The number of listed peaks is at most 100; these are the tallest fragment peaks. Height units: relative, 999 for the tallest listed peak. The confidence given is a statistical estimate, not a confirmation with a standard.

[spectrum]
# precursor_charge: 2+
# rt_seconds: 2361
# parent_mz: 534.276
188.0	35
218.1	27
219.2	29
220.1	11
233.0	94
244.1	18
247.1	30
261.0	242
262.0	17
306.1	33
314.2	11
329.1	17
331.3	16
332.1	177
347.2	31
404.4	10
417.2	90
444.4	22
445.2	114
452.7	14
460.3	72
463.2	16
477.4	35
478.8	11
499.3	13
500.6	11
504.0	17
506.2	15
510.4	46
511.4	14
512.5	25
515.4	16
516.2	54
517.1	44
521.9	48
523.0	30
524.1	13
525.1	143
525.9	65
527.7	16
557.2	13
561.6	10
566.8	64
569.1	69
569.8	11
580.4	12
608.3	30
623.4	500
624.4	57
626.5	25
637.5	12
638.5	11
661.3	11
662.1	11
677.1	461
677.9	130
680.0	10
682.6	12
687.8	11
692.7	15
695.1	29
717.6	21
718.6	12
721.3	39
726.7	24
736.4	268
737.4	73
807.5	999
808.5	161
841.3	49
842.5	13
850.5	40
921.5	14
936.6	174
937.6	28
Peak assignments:
y2 218.1
a2 233.0
b2 261.0
b3 332.1
y3 347.2
a4 417.2
b4 445.2
y4 460.3
prec-H2O(2+) 525.1
b5 608.3
y5 623.4
y5 M+1 624.4
b6 721.3
y6 736.4
y6 M+1 737.4
y7 807.5
y7 M+1 808.5
b7 850.5
y8 936.6
y8 M+1 937.6
Call: MEAIYLEAK [0.99]
Elemental formula: C48H78N10O15S
Calculated mass: 1066.5369 Da
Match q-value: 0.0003
Order taken from the database: A8-K9

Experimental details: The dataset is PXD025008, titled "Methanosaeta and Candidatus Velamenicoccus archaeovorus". Sample details: run type: fraction series; organism: Methanosaeta and Candidatus Velamenicoccus archaeovorus (enrichment culture); material: cells; medium: methanogenic medium with limonene as carbon source; extract: 10 000 S pellet (10kS cells); fraction: gel slice 10. The peptides come from proteins digested with trypsin. These are CID spectra acquired on LTQ Orbitrap Velos. MS2 resolution: low (0.5 m/z tolerance).